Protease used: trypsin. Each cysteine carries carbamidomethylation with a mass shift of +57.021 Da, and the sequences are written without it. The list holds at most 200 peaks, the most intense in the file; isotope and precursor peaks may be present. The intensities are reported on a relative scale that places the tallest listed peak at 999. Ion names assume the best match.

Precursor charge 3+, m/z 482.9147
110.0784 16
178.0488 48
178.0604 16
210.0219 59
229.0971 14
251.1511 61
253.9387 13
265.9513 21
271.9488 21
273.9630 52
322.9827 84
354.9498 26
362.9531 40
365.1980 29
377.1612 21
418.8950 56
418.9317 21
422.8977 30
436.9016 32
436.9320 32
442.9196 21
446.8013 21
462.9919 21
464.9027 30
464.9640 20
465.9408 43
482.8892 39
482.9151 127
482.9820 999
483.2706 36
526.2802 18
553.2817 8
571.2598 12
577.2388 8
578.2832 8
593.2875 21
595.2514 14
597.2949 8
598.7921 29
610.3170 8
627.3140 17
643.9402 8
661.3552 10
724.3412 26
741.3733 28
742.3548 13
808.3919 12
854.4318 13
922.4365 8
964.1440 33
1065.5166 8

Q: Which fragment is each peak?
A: b2 251.1511; b3 365.1980; precursor+++ 482.9151; y4 526.2802; b10-NH3++ 578.2832; b5 593.2875; y10++ 598.7921; y5 627.3140; y6-NH3 724.3412; y6 741.3733; y7 854.4318; y9-NH3 1065.5166

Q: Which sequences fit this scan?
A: IHNPMINTNHQK (secure, 99%)